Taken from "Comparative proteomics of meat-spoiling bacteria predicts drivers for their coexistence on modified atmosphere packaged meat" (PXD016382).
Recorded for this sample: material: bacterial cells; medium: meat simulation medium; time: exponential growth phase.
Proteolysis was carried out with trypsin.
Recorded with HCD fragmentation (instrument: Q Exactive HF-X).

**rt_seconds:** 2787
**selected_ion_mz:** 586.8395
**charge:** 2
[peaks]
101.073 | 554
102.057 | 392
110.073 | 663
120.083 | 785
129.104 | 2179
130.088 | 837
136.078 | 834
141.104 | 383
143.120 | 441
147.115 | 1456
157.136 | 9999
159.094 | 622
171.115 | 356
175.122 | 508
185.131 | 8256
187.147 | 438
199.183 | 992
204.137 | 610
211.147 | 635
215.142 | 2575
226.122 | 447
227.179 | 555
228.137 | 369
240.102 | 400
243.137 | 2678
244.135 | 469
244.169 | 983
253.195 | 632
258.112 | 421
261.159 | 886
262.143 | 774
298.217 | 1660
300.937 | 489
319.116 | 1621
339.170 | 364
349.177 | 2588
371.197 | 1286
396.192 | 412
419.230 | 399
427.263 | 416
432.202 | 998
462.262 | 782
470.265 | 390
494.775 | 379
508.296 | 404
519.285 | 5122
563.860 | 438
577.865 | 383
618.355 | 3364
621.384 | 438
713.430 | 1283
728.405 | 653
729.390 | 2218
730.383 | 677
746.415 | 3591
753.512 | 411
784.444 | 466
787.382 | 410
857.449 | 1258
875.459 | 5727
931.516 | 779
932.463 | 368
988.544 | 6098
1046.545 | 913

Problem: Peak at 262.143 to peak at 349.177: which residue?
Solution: That is a gap of 87.034, so it matches serine (S) (residue mass 87.032).

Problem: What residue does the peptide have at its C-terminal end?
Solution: Lysine, symbol K.

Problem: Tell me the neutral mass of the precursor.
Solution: 1171.664 Da, i.e. (m/z − 1.00728) × 2.

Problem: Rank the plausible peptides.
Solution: ALLEQVGLSDK [almost certain]

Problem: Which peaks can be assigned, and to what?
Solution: 101.073 is imm Q, 102.057 is imm E, 129.104 is y1-H2O, 130.088 is y1-NH3, 143.120 is int. GL-CO, 147.115 is y1, 157.136 is a2, 171.115 is int. GL, 185.131 is b2, 199.183 is int. LL-CO, 215.142 is int. LE-CO, 227.179 is int. LL, 228.137 is int. QV, 240.102 is int. EQ-H2O, 243.137 is int. LE, 244.135 is y2-H2O, 258.112 is int. EQ, 262.143 is y2, 298.217 is b3, 349.177 is y3, 371.197 is int. LEQ, 427.263 is b4, 462.262 is y4, 470.265 is int. LEQV, 494.775 is y9++, 519.285 is y5, 618.355 is y6, 728.405 is y7-H2O, 729.390 is y7-NH3, 746.415 is y7, 857.449 is y8-H2O, 875.459 is y8, 988.544 is y9
Further peaks fit a co-eluting peptide: KDFYLYIGR/2 at m/z 587.82, with 175.122 is y1, 508.296 is y4, 621.384 is y5, 784.444 is y6, 931.516 is y7, 1046.545 is y8